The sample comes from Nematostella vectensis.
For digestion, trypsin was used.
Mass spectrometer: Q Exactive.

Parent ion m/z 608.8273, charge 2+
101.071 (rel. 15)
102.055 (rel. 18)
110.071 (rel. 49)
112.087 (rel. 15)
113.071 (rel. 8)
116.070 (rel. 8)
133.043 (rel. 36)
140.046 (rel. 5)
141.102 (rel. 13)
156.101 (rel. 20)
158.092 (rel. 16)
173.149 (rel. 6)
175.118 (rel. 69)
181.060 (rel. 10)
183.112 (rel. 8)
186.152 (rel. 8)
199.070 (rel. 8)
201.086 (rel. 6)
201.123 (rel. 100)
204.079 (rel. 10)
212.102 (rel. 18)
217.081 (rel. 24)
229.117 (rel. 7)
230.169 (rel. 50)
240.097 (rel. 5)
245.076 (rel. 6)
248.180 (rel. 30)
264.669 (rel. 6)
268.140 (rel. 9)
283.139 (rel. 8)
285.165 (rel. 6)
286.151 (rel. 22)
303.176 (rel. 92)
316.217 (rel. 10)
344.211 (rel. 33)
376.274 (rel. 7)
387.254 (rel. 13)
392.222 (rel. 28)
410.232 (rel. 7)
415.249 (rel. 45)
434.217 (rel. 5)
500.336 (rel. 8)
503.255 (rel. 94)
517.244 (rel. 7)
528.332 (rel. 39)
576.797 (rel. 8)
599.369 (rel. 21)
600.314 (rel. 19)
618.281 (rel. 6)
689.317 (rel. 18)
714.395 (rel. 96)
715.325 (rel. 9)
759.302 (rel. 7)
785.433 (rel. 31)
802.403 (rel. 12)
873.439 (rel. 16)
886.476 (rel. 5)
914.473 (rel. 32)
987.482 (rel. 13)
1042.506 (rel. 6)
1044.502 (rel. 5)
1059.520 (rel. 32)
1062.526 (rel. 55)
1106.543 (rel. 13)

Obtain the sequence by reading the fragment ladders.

The neutral mass is 1215.640 Da for the 2+ precursor at m/z 608.8273.

y ladder, starting at 19.018 for water plus a proton, read from the C-terminus:
y1 175.118: +156.100 = R
y2 303.176: +128.058 = Q
y4 503.255: +200.079 = perhaps A + E (order unknown)
y5 618.281: +115.026 = D
y6 689.317: +71.036 = A
y7 802.403: +113.086 = L/I
y8 873.439: +71.036 = A
Last y ion to MH+: 343.21 = N with the terminal +229.16

b series, read from the N-terminus, beginning at a proton (1.007):
b1 344.211: +343.204 = N with the terminal +229.16
b2 415.249: +71.038 = A
b3 528.332: +113.083 = L/I
b4 599.369: +71.037 = A
b5 714.395: +115.026 = D
b6 785.433: +71.038 = A
b7 914.473: +129.040 = E
From the final b ion to the full peptide (MH+, water subtracted): 284.16 = perhaps Q + R (order unknown)

(+229.16)-NAIADAEQR, calculated mass 1215.641 Da, is the peptide that was matched. These steps cannot tell L from I.

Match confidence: very high
Assigned peaks:
101.07  Imm-Q
102.06  Imm-E
112.09  Imm-R-NH3
158.09  y1-NH3
175.12  y1
201.09  int AE
230.17  tag ion
285.17  y2-H2O
286.15  y2-NH3
303.18  y2
316.22  a1
344.21  b1
387.25  a2
415.25  b2
500.34  a3
503.26  y4
528.33  b3
599.37  b4
600.31  precursor-NH3 2+
618.28  y5
689.32  y6
714.40  b5
785.43  b6
802.40  y7
873.44  y8
886.48  a7
914.47  b7